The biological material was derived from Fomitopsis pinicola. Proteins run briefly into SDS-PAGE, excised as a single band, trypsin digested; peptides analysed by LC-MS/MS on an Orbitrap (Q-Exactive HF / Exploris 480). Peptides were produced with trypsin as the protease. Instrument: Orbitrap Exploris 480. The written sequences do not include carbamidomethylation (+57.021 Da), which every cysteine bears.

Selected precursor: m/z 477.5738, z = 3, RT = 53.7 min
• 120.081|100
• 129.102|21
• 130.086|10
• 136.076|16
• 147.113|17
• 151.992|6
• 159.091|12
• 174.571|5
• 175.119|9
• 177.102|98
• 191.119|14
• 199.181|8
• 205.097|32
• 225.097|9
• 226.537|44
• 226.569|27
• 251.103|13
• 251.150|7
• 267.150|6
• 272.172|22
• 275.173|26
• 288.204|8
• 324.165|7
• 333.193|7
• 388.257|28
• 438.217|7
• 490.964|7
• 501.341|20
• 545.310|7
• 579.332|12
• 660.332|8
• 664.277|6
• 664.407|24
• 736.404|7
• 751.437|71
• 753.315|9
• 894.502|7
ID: SHVNAEDVVFWK (high)
Modifications: none; Calculated monoisotopic mass: 1429.6990 Da; Matched intensity: 29%; Neutral mass: 1429.700 Da; Stretches of unproven order: S1-H2, A5-D7, V9-F10
Peak annotations: y1 +K at 147.113 | y2 +W at 333.193 | y4 +VF at 579.332 | b2 +SH at 225.097 | b3 +V at 324.165 | b4 +N at 438.217 | b7 +AED at 753.315 | y1-H2O at 129.102 | y1-NH3 at 130.086 | immonium F at 120.081 | immonium W at 159.091
Probable second peptide in the scan: GFSYIIGAK/2 at m/z 478.27, with b2 at 205.097 | y3 at 275.173 | y4 at 388.257 | y5 at 501.341 | y6 at 664.407 | y7 at 751.437